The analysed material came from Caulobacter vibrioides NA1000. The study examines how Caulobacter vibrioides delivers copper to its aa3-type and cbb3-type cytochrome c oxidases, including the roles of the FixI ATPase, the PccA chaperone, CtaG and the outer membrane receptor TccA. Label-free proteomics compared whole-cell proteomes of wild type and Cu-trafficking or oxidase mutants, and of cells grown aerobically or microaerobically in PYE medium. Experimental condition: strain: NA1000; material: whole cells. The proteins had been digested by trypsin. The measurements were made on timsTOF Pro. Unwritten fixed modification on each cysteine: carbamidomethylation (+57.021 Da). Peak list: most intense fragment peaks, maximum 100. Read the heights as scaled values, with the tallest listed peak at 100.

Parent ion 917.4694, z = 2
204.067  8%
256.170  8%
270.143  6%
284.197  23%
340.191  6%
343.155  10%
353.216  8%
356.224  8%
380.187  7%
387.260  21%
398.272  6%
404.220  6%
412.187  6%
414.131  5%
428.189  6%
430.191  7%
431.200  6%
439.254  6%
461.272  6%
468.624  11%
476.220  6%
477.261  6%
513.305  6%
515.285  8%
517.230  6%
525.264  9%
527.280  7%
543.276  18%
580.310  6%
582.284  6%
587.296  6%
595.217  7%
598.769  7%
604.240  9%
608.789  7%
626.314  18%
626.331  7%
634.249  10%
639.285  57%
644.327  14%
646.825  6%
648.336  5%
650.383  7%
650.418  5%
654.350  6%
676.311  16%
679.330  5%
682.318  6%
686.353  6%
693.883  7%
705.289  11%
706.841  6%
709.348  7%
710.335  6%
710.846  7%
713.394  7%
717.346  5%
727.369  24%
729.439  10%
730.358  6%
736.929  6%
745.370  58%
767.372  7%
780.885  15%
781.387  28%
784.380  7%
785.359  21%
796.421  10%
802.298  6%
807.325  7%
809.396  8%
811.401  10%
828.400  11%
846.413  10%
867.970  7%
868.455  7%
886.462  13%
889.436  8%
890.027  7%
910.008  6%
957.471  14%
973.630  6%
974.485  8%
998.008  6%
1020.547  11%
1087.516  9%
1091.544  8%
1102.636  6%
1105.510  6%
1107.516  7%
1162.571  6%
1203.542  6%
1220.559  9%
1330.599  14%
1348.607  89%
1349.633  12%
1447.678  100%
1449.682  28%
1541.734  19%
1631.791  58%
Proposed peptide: DLGGSLTTTQMGDAVLAAL
Confidence: 99%
Elemental formula: C77H132N20O29S | Error: +2.9 ppm | Matched intensity: 44% | Backbone bonds with an ion: 11 of 18 | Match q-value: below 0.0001 | Protein match: 3-isopropylmalate dehydrogenase (leuB, Q9ABN3) | Organism: Caulobacter vibrioides | Precursor neutral mass: 1832.924 Da | Order not shown by the fragments: D1-G4, G12-A14, L16-A17, A18-L19
Fragment annotation:
* 284.197 = internal AVL
* 343.155 = b4+
* 387.260 = y4+
* 412.187 = b5-H2O+
* 430.191 = b5+
* 515.285 = a6+
* 525.264 = b6-H2O+
* 543.276 = b6+
* 626.314 = b7-H2O+
* 644.327 = b7+
* 727.369 = b8-H2O+
* 745.370 = b8+
* 828.400 = b9-H2O+
* 846.413 = b9+
* 957.471 = b10-NH3+
* 974.485 = b10+
* 1087.516 = b11-H2O+
* 1105.510 = b11+
* 1330.599 = b14-H2O+
* 1348.607 = b14+
* 1447.678 = b15+
* 1631.791 = b17+